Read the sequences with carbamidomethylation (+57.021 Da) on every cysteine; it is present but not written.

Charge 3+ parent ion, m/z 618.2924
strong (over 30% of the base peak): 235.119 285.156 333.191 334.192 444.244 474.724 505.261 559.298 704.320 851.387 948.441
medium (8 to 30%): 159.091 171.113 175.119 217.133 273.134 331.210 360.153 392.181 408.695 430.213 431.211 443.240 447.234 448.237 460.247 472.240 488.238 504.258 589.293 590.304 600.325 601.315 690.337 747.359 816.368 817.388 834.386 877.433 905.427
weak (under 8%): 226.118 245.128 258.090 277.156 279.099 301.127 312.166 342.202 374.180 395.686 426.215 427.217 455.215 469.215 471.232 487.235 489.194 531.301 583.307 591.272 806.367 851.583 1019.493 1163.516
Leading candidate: PHVPGAMGSAPFDEEGVR, 99%
Elemental formula: C80H121N23O26S
Monoisotopic mass: 1851.8574 Da
Error: -1.1 ppm
Backbone bonds with an ion: 12 of 17
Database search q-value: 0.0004
Protein: Peptidase required for the maturation and secretion of the antibiotic peptide MccB17 (pmbA, Q1LK79)
Protein's organism: Cupriavidus metallidurans
Fragment annotation: 175.119 is y(1), 331.210 is y(3), 460.247 is y(4), 589.293 is y(5), 704.320 is y(6), 851.387 is y(7), 948.441 is y(8), 474.724 is y(8)++, 235.119 is b(2), 559.298 is b(6), 690.337 is b(7), 747.359 is b(8), 374.180 is b(8)++, 834.386 is b(9), 905.427 is b(10), 408.695 is b(9)-H2O++, 531.301 is a(6), 877.433 is a(10), 217.133 is int. PF-CO, 226.118 is int. PGA, 245.128 is int. PF, 360.153 is int. PFD, 489.194 is int. PFDE

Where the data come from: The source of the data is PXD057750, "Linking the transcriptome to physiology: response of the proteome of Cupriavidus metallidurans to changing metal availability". Species sampled: Cupriavidus metallidurans CH34. Experimental condition: medium: Tris-buffered mineral salt medium with sodium gluconate. The protein sample was treated with trypsin for digestion. Mass spectrometer Orbitrap Exploris 480, fragmentation HCD.